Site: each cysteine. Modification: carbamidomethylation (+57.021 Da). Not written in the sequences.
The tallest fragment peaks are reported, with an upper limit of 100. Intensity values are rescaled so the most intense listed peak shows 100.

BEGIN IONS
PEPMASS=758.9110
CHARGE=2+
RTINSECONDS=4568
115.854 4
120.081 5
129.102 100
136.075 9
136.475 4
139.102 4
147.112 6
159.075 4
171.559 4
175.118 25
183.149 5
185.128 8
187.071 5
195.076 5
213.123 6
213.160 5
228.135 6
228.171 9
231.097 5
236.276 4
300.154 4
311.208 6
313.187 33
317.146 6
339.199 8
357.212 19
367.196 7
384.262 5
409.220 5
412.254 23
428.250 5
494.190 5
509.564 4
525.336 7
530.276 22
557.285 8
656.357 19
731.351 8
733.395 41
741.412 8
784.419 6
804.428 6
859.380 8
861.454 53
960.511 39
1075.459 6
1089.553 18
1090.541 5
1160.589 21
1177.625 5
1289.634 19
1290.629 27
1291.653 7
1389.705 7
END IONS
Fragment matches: {"136.08": "imm. Y", "175.12": "y1", "228.14": "QV internal", "228.17": "b2", "300.15": "VEA internal", "339.20": "b3-H2O", "357.21": "b3", "409.22": "y3", "428.25": "b4", "557.29": "b5", "656.36": "b6", "733.40": "y6", "784.42": "b8", "804.43": "y7", "861.45": "y8", "960.51": "y9", "1089.55": "y10", "1160.59": "y11", "1289.63": "y12", "1290.63": "y12 isotope"}
Likeliest peptide: KVEAEVGAPQVAYR
Conf.: firm
Elemental formula: C67H109N19O21
Calculated mass: 1515.8045 Da
Precursor error: +1.9 ppm
Intensity explained: 50%
Bonds covered: 9 of 13
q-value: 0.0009
Observed mass: 1515.807 Da

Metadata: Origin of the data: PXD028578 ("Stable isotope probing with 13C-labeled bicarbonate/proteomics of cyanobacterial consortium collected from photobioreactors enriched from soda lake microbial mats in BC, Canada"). Stable isotope probing with 13C-bicarbonate combined with metaproteomics was used to follow carbon transfer from the cyanobacterium Candidatus Phormidium alkaliphilum to heterotrophic members of an alkaliphilic soda-lake consortium. Cultures from a stirred photobioreactor received 2% 13C bicarbonate under a 16:8 h light:dark cycle. Samples were taken initially and at the end of each day and night over two days. The proteins underwent trypsin digestion. Precursors were fragmented using HCD; instrument: Q Exactive.